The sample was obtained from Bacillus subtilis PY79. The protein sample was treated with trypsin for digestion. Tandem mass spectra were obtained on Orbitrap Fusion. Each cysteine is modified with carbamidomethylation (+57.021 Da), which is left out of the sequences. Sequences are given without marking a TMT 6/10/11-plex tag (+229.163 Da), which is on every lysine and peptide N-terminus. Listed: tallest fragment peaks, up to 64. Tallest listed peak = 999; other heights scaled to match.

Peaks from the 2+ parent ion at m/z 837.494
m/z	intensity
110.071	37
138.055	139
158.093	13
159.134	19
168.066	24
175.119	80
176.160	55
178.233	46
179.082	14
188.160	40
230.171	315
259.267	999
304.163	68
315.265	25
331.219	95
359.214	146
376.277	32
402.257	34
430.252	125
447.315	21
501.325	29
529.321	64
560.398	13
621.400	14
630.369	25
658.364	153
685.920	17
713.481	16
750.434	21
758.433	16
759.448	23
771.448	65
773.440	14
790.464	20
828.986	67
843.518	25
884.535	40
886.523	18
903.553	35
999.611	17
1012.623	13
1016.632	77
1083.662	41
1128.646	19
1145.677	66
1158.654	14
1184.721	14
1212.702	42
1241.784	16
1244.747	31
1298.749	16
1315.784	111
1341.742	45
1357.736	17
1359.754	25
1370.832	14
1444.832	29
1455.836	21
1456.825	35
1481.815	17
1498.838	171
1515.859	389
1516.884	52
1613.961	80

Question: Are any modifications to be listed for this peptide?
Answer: No modifications to list.

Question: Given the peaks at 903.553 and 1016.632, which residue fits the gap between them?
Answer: The gap amounts to 113.079; the matching residue is leucine or isoleucine (L/I) at residue mass 113.084.

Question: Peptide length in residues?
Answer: The peptide has 10 residues.

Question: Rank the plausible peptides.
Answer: EAVEILKEER, probability 0.99

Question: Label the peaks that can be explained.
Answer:
y1-NH3	158.093
y1	175.119
intact tag	230.171
y2	304.163
a1	331.219
b1	359.214
a2	402.257
b2	430.252
a3	501.325
b3	529.321
b7^2	621.400
a4	630.369
b4	658.364
b8^2	685.920
int. EILK	713.481
b5	771.448
y4-NH3	773.440
y4	790.464
precursor-NH3^2	828.986
b6	884.535
y5-NH3	886.523
y5	903.553
y6-NH3	999.611
y6	1016.632
y7-NH3	1128.646
y7	1145.677
b7	1241.784
y8	1244.747
y9-NH3	1298.749
y9	1315.784
b8	1370.832

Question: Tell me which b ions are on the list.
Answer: b1, b2, b3, b4, b5, b6, b7 and b8.